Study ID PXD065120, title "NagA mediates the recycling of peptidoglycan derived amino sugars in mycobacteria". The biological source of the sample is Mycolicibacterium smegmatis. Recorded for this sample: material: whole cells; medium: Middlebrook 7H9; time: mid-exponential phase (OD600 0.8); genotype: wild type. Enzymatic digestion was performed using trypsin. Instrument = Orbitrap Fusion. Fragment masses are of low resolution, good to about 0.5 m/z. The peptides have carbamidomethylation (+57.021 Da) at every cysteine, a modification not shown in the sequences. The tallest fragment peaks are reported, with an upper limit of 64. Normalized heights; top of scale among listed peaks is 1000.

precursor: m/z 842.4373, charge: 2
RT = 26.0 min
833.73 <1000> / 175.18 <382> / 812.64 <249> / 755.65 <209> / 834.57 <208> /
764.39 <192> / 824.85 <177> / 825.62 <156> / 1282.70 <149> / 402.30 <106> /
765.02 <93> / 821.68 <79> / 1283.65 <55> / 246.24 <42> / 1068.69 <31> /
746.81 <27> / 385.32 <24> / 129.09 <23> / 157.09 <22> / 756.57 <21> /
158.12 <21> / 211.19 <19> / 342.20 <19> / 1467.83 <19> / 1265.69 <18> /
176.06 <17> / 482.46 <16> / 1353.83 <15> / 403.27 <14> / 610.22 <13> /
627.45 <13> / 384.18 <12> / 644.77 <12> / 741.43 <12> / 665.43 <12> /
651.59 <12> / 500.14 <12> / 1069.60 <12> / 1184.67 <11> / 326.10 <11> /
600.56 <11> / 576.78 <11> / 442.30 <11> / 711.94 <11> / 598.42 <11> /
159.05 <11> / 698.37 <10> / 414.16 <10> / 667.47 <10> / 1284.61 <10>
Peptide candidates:
#1 RVWANAGSPEVDARR - 99%
Calculated mass: 1682.8601 Da
Precursor error: -0.0 ppm
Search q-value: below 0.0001
Organism: Mycolicibacterium smegmatis
Labelled peaks: a1 = 129.09, y1-H2O = 157.09, y1 = 175.18, y3-NH3 = 385.32, y3 = 402.30, y3 isotope = 403.27, b5 = 627.45, y14^2+ = 764.39, precursor-H2O^2+ = 833.73, b10 = 1068.69, b10 isotope = 1069.60, b12 = 1282.70, b12 isotope = 1283.65